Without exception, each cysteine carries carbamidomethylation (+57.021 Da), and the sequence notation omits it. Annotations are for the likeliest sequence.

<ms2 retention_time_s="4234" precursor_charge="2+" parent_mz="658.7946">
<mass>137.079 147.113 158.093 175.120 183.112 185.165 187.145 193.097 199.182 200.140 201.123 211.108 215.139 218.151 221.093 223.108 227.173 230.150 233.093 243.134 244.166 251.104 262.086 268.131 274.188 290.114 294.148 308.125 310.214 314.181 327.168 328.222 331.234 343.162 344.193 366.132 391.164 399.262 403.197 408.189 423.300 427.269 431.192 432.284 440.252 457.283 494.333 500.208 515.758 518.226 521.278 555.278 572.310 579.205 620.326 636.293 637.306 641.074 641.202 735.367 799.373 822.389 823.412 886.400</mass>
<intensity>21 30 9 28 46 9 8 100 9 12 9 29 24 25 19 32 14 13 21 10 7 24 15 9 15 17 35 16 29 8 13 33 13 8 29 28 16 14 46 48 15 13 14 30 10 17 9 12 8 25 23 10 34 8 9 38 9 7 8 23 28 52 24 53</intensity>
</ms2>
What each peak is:
- y1, 147.113
- y2, 294.148
- y3, 408.189
- y4, 521.278
- y6, 799.373
- y7, 886.400
- b2, 211.108
- b3, 268.131
- b4, 431.192
- b5, 518.226
- y2-CH4SO, 230.150
- y3-CH4SO, 344.193
- y3-NH3, 391.164
- y5-CH4SO, 572.310
- y6-CH4SO, 735.367
- b2-H2O, 193.097
- b3-NH3, 251.104
- a2, 183.112
- a4, 403.197
- int. GYS-H2O, 290.114
- int. GYS, 308.125
- int. DIN, 343.162
- int. SYD, 366.132
Potential peptides:
  [Gln->pyro-Glu]-QVGYSYDINM[Oxidation]K, probability 99%
Modifications: cyclisation to pyroglutamate on the N-terminus and oxidation on M10; Theoretical neutral mass: 1315.5755 Da; Share of listed intensity explained: 51%; Cleavages seen: 8 of 10; Protein match: Glutamate and aspartate transporter subunit periplasmic-binding component of ABC superfamily (gltI, Q1LRE1); Protein positions: 59-69; Observed mass: 1315.575 Da; Order taken from the database: Q1-V2, Y6-D7

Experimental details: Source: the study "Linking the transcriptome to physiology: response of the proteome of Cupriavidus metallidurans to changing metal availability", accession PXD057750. Organism of origin: Cupriavidus metallidurans CH34. The sample: medium: Tris-buffered mineral salt medium with sodium gluconate. The sample was digested using trypsin. Which instrument and fragmentation? Orbitrap Exploris 480 and HCD.